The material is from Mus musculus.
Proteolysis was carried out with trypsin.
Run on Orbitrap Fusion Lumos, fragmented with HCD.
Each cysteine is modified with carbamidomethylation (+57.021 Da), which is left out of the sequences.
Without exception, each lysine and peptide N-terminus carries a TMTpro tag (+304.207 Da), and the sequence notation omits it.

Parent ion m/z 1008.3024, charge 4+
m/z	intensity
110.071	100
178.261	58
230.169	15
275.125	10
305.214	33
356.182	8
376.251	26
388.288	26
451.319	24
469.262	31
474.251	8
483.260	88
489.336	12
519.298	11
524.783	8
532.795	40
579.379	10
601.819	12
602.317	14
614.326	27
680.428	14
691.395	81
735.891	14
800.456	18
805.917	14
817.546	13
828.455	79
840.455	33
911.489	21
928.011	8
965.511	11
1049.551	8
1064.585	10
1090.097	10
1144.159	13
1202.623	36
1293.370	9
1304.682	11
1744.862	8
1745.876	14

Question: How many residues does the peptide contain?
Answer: Peptide length = 28 residues.

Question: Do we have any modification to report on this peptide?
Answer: No.

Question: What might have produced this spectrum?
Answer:
1. ALSDHHVYLEGTLLKPNMVTPGHACTQK	very high, 99%

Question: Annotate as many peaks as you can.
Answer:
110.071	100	imm(H)
178.261	58	n/a
230.169	15	n/a
275.125	10	int. HH
305.214	33	tag ion
356.182	8	n/a
376.251	26	b1
388.288	26	n/a
451.319	24	y1
469.262	31	n/a
474.251	8	b6-H2O++
483.260	88	b6++
489.336	12	b2
519.298	11	n/a
524.783	8	y6++
532.795	40	b7++
579.379	10	y2
601.819	12	y8++
602.317	14	y8++ isotope
614.326	27	b8++
680.428	14	y3
691.395	81	b4
735.891	14	n/a
800.456	18	a5
805.917	14	n/a
817.546	13	n/a
828.455	79	b5
840.455	33	y4
911.489	21	y5
928.011	8	n/a
965.511	11	b6
1049.551	8	n/a
1064.585	10	b7
1090.097	10	n/a
1144.159	13	n/a
1202.623	36	y8
1293.370	9	n/a
1304.682	11	n/a
1744.862	8	y13
1745.876	14	y13 isotope

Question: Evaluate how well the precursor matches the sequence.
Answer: Against the calculated m/z of 1008.3010, the error is +1.4 ppm.

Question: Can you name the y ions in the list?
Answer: y1, y2, y3, y4, y5, y6, y8 and y13.

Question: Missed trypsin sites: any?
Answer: No site was missed.